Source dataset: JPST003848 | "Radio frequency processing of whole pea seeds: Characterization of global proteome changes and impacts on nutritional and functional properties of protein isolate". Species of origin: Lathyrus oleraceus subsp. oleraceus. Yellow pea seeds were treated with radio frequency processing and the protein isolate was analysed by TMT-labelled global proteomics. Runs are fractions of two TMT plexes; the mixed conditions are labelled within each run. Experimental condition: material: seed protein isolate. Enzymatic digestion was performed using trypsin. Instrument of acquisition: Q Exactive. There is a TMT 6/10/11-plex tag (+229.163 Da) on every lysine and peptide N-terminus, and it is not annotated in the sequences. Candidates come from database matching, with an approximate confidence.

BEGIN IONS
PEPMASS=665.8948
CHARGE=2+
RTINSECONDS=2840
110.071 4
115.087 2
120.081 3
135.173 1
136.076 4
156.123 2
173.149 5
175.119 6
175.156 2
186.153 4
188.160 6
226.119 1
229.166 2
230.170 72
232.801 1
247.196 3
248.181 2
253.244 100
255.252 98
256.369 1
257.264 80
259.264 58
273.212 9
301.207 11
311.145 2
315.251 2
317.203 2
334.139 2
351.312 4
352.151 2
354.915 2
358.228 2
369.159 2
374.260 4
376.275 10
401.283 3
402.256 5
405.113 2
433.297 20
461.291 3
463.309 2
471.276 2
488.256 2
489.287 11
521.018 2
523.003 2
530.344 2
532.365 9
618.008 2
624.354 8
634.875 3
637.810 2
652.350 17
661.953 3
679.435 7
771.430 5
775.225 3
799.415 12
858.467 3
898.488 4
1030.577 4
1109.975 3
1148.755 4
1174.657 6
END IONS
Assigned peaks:
376.275: y1 +K
433.297: y2 +G
532.365: y3 +V
679.435: y4 +F
1030.577: y7 +TSY
301.207: b1 +A
402.256: b2 +T
489.287: b3 +S
652.350: b4 +Y
799.415: b5 +F
898.488: b6 +V
471.276: b3-H2O
273.212: a1
374.260: a2
461.291: a3
624.354: a4
334.139: internal-TSY-H2O
352.151: internal-TSY
120.081: immonium F
136.076: immonium Y
230.170: tag ion
Assignment: ATSYFVGK
ID confidence: 99%
Modified residues: only the fixed ones
Error: +3.9 ppm
Share of listed intensity explained: 33%
Bonds covered: 7 of 7
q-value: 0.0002
Order not shown by the fragments: none